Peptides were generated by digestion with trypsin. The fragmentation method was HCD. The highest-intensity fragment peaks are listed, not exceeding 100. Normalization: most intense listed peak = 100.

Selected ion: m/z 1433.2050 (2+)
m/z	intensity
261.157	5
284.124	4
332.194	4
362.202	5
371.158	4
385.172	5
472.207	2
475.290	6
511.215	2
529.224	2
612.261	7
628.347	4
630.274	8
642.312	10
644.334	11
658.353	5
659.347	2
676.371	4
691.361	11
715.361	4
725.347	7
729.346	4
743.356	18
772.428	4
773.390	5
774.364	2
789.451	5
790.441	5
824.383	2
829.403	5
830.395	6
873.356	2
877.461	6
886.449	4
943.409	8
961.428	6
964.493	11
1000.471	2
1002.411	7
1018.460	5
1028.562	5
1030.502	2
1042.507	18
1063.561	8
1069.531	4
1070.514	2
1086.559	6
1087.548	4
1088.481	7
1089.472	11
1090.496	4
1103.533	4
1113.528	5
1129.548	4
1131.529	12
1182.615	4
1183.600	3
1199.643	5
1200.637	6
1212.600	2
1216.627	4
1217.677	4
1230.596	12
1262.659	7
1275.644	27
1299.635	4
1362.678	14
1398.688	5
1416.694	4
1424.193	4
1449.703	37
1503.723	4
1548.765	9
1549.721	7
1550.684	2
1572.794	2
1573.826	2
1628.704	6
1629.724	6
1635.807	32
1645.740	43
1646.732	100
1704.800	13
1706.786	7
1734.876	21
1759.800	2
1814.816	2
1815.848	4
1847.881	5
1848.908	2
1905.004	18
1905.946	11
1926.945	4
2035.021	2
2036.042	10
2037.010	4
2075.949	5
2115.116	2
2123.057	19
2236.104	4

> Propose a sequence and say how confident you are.
TPGESSAISMGIVSVSSPDVSSVSELTNK
P(correct): 0.99

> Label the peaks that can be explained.
1449.703 y14
1635.807 y16
1275.644 y12
1734.876 y17
2123.057 y21
743.356 b8
1905.004 y19
1362.678 y13
1230.596 b13
1131.529 b12
691.361 y6
964.493 y9
2036.042 y20
1548.765 y15
1063.561 y10
630.274 b7
943.409 b10-H2O
725.347 y14²⁺
612.261 b7-H2O
961.428 b10
877.461 y8
830.395 b9
475.290 y4
1398.688 b15-H2O
1018.460 b11
790.441 y7
261.157 y2
385.172 b4
362.202 y3
773.390 y7-NH3
1113.528 b12-H2O
2075.949 b22
772.428 y7-H2O
284.124 internal PGE
1424.193 prec-H2O²⁺
371.158 internal PGES
1103.533 a12
715.361 a8
1503.723 b16
2236.104 y22
1416.694 b15
1299.635 b14-H2O
529.224 internal PGESSA
1212.600 b13-H2O
472.207 b5

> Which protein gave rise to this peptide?
E3 ubiquitin-protein ligase HECTD1 (HECTD1, Q9ULT8), residues 1472 to 1500.

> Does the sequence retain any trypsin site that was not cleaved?
It has none.

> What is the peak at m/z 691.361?
Ion: y6. m/z: 691.361. Corresponds to the last 6 residues (SELTNK), charge 1+.

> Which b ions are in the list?
b4, b5, b7, b8, b9, b10, b11, b12, b13, b15, b16 and b22.